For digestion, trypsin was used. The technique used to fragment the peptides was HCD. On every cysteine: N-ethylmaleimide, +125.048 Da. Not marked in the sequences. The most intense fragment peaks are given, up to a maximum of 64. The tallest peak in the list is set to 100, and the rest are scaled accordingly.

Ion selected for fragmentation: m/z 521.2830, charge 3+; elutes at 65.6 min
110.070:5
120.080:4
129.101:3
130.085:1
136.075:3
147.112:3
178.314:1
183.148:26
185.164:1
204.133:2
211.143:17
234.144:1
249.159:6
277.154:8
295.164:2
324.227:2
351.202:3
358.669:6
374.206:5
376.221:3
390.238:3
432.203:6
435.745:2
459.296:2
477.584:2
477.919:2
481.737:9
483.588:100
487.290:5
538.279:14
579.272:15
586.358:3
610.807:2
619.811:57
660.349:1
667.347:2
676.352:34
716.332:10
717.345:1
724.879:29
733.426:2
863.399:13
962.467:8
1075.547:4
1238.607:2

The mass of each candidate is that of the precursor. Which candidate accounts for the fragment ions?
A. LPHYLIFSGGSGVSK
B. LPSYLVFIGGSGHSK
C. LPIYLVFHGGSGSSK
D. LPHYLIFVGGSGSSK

LPIYLVFHGGSGSSK, option C.

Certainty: 99%
Ions assigned:
* 147.112 = y1+
* 234.144 = y2+
* 579.272 = y7+
* 716.332 = y8+
* 358.669 = y8++
* 863.399 = y9+
* 432.203 = y9++
* 962.467 = y10+
* 481.737 = y10++
* 1075.547 = y11+
* 538.279 = y11++
* 1238.607 = y12+
* 619.811 = y12++
* 676.352 = y13++
* 724.879 = y14++
* 483.588 = y14+++
* 211.143 = b2+
* 324.227 = b3+
* 487.290 = b4+
* 129.101 = y1-H2O+
* 130.085 = y1-NH3+
* 610.807 = y12-H2O++
* 667.347 = y13-H2O++
* 183.148 = a2+
* 459.296 = a4+
* 249.159 = int IY-CO
* 277.154 = int IY
* 374.206 = int PIY
* 376.221 = int YLV
* 390.238 = int IYL
* 586.358 = int PIYLV
* 733.426 = int PIYLVF
* 110.070 = imm H
* 120.080 = imm F
* 136.075 = imm Y